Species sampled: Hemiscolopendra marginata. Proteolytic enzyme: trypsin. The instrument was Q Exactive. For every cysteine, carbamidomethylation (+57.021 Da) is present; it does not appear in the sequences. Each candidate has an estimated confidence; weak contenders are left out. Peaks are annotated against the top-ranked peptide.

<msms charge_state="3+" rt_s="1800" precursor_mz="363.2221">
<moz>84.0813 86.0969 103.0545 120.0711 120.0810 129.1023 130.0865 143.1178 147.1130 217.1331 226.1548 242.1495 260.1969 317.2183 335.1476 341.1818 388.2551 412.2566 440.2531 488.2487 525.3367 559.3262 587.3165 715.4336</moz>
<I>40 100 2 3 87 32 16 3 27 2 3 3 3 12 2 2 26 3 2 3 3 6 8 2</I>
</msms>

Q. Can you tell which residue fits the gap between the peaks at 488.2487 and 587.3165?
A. The two peaks differ by 99.0678; this matches valine (V), residue mass 99.0684.

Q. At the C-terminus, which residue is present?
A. Lysine [K].

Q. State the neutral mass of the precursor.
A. By the relation M = (m/z − 1.00728) × 3, M is 1086.644 Da.

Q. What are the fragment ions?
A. {"86.10": "imm(L/I)", "120.08": "imm(F)", "84.08": "imm(K-NH3)", "129.10": "y1-H2O", "147.11": "y1", "388.26": "y4", "130.09": "y1-NH3", "317.22": "y3", "587.32": "b5", "559.33": "a5", "260.20": "y2", "488.25": "b4", "226.15": "internal-PK", "242.15": "internal-LAG", "715.43": "y7", "440.25": "internal-PKDV", "217.13": "a2", "341.18": "internal-PKD"}

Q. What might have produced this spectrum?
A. FPKDVLAGLK
Probability correct: 99%

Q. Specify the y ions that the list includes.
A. y1, y2, y3, y4 and y7.

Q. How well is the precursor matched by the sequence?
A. The deviation from the calculated m/z of 363.2219 is +0.7 ppm.

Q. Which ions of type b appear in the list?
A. b4 and b5.

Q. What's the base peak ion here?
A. Peak m/z 86.0969 -> imm(L/I): the immonium ion of leucine or isoleucine.